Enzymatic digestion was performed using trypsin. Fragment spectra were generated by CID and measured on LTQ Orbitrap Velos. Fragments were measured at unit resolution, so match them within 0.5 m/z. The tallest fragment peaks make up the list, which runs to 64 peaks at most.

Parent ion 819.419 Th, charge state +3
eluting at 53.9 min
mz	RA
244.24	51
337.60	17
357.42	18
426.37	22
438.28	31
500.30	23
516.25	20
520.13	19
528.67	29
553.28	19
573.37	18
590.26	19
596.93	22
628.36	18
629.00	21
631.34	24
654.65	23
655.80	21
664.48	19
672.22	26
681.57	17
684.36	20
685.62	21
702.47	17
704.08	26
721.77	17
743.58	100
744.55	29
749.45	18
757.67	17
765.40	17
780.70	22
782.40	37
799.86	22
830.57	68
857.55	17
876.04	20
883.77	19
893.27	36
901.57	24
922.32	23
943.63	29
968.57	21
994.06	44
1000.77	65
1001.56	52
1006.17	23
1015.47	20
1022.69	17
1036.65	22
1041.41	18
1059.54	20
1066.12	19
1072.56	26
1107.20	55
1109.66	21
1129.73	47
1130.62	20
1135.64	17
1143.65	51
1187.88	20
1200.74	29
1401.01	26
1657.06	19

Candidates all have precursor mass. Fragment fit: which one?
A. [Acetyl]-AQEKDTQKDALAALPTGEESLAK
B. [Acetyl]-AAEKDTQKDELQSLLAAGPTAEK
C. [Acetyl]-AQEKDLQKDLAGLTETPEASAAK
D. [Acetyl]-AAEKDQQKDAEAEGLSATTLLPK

Candidate D, [Acetyl]-AAEKDQQKDAEAEGLSATTLLPK. The b and y ion matches total 3 for A, 5 for B, 3 for C and 20 for D.

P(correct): 0.98
Identified fragments: 244.24 [y2], 357.42 [y3], 743.58 [y7], 830.57 [y8], 943.63 [y9], 1000.77 [y10], 1129.73 [y11], 1200.74 [y12], 1072.56 [y20^2], 629.00 [b11^2], 664.48 [b12^2], 757.67 [b14^2], 857.55 [b16^2], 893.27 [b17^2], 994.06 [b19^2], 1107.20 [b21^2], 1109.66 [b10-18], 744.55 [y7 iso1], 1130.62 [y11 iso1]